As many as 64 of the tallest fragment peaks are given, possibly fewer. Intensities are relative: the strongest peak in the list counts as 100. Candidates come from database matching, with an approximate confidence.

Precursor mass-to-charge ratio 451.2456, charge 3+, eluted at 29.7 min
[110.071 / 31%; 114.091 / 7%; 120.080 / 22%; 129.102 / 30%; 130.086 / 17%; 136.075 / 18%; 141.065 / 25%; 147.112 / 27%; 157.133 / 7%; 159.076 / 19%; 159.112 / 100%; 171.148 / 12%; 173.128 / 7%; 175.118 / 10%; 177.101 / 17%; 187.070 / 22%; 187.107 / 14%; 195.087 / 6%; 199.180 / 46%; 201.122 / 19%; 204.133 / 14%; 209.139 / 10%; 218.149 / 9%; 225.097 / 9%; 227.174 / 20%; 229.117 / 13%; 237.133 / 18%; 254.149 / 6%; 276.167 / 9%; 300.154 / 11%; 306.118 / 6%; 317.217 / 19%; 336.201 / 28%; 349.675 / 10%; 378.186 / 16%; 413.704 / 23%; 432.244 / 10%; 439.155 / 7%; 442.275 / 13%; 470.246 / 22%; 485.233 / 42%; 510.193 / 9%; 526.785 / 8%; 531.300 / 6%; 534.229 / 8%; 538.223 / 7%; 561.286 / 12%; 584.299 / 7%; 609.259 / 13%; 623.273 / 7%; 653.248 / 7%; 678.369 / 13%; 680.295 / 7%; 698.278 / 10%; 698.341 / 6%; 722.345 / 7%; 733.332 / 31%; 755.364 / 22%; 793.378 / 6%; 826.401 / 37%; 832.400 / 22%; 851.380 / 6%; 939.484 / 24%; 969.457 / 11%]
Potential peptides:
1. ADIILAGHEDVAK [0.99]
Modifications: none | Calculated monoisotopic mass: 1350.7143 Da | Observed mass: 1350.715 Da | Termini: one end was not made by the enzyme | Order not shown by the fragments: A1-D2
Assignments: {"147.112": "y(1)", "218.149": "y(2)", "317.217": "y(3)", "159.112": "y(3)++", "432.244": "y(4)", "561.286": "y(5)", "698.341": "y(6)", "349.675": "y(6)++", "755.364": "y(7)", "378.186": "y(7)++", "826.401": "y(8)", "413.704": "y(8)++", "939.484": "y(9)", "470.246": "y(9)++", "526.785": "y(10)++", "187.070": "b(2)", "300.154": "b(3)", "129.102": "y(1)-H2O", "130.086": "y(1)-NH3", "201.122": "y(2)-NH3", "159.076": "a(2)", "195.087": "GH internal", "199.180": "II-CO internal", "227.174": "II internal", "229.117": "DI internal", "439.155": "GHED internal", "110.071": "H immonium"}

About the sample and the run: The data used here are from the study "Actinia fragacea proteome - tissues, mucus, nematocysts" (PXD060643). Organism(s): Actinia fragacea. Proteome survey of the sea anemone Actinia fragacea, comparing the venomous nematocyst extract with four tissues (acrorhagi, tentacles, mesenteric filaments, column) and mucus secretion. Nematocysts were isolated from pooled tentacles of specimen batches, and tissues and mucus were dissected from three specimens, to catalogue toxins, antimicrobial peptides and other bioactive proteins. Experimental condition: extract: SDT buffer protein extract, trypsin digest. Protein digestion was performed with trypsin. The mass spectrometer was Q Exactive HF.